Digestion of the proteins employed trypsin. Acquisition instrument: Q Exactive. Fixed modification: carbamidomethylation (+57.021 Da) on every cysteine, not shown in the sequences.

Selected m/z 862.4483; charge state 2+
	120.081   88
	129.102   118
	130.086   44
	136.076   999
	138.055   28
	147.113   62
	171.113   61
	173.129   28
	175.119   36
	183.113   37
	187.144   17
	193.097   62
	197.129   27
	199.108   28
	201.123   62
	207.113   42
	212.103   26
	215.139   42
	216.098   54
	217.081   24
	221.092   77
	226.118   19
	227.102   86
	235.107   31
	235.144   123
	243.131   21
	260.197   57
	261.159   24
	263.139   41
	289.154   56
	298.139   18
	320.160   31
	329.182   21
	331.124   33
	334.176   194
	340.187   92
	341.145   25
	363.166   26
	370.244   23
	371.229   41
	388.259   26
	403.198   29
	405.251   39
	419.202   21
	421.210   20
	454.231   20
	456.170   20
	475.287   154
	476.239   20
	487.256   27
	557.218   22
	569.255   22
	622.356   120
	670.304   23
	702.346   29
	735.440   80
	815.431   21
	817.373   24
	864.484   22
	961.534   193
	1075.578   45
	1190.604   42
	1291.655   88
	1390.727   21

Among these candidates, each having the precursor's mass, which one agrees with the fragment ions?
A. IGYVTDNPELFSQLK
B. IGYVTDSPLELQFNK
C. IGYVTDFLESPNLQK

IGYVTDNPELFSQLK, choice A. In terms of matched b and y ions, the counts are 14 for A, 8 for B and 9 for C.

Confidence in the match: 99%
Ion assignments: 147.11 y1, 260.20 y2, 388.26 y3, 475.29 y4, 622.36 y5, 735.44 y6, 864.48 y7, 961.53 y8, 1075.58 y9, 1190.60 y10, 1291.66 y11, 1390.73 y12, 171.11 b2, 334.18 b3, 129.10 y1-H2O, 130.09 y1-NH3, 370.24 y3-H2O, 371.23 y3-NH3, 173.13 int(VT-CO), 183.11 int(VT-H2O), 193.10 int(GY-CO), 199.11 int(PE-CO), 201.12 int(VT), 207.11 int(FS-CO), 212.10 int(NP), 216.10 int(SQ), 217.08 int(TD), 221.09 int(GY), 227.10 int(PE), 235.11 int(FS), 235.14 int(YV-CO), 261.16 int(LF), 263.14 int(YV), 320.16 int(GYV), 329.18 int(SQL), 331.12 int(TDN), 340.19 int(PEL), 341.15 int(NPE), 363.17 int(FSQ), 421.21 int(GYVT), 454.23 int(NPEL), 456.17 int(DNPE), 487.26 int(PELF), 702.35 int(PELFSQ), 120.08 imm F, 136.08 imm Y